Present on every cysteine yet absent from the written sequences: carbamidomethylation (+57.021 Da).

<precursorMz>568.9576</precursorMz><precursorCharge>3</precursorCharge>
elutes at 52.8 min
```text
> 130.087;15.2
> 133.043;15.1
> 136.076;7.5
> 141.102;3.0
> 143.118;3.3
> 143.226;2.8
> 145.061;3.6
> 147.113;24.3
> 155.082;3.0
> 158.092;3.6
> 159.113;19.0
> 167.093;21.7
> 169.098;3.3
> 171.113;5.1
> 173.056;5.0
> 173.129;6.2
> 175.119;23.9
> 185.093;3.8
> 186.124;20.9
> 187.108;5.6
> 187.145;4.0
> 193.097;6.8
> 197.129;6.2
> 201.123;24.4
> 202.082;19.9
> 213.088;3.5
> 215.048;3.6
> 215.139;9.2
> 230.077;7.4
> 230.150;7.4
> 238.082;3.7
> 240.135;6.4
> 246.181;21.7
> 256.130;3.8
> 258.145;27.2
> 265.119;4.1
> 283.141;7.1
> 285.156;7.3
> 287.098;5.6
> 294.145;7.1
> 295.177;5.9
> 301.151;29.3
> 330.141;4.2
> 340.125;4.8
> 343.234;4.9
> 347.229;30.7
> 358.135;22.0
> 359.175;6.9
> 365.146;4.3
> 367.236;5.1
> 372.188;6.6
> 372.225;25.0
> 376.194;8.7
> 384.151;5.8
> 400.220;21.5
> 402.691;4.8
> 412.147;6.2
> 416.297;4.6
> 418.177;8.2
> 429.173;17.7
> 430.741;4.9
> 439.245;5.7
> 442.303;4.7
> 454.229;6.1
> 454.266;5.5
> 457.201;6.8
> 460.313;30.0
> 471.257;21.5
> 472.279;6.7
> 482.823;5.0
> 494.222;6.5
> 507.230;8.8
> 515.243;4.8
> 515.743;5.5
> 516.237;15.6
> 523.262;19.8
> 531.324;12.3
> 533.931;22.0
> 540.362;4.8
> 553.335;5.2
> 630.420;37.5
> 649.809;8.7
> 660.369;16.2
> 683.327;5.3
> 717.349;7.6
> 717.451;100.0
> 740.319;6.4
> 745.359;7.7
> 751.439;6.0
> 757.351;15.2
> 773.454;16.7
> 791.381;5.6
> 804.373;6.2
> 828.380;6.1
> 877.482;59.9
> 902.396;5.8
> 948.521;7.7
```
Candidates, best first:
#1 VSNVAGDNACSGILTVK, 0.99
Modifications: only the fixed ones
Elemental formula: C70H121N21O26S
Theoretical neutral mass: 1703.8512 Da
Error: -0.2 ppm
Share of listed intensity explained: 62%
Backbone bonds with an ion: 12 of 16
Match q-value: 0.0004
Observed mass: 1703.851 Da
Residues the ladder does not order: V1-S2, G6-N8, G12-I13
Annotated peaks: 130.087 (y1-NH3) | 133.043 (C(cam) immonium) | 143.118 (internal VA-CO) | 145.061 (internal SG) | 147.113 (y1) | 159.113 (a2) | 169.098 (b2-H2O) | 171.113 (internal VA) | 173.056 (internal GD) | 173.129 (internal TV-CO) | 187.108 (b2) | 187.145 (internal LT-CO) | 197.129 (internal LT-H2O) | 201.123 (internal TV) | 202.082 (internal SN) | 215.139 (internal LT) | 230.077 (internal DN) | 240.135 (internal SGI-H2O) | 246.181 (y2) | 258.145 (internal SGI) | 283.141 (b3-H2O) | 285.156 (internal NVA) | 287.098 (internal GDN) | 301.151 (b3) | 347.229 (y3) | 358.135 (internal AGDN) | 372.188 (internal SNVA) | 372.225 (a4) | 400.220 (b4) | 418.177 (internal CSGI) | 439.245 (y8^2) | 442.303 (y4-H2O) | 454.229 (b5-NH3) | 460.313 (y4) | 471.257 (b5) | 630.420 (y6) | 717.451 (y7) | 740.319 (b8-NH3) | 757.351 (b8) | 828.380 (b9) | 877.482 (y8) | 948.521 (y9)

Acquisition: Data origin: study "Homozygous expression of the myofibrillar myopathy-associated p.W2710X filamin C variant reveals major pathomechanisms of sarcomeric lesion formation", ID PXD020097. Sample source (organism): Mus musculus. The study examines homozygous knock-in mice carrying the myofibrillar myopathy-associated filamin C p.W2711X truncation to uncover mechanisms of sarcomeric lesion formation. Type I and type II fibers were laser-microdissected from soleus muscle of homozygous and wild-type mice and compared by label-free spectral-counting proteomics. Protein cleavage by trypsin. Recorded on Q Exactive.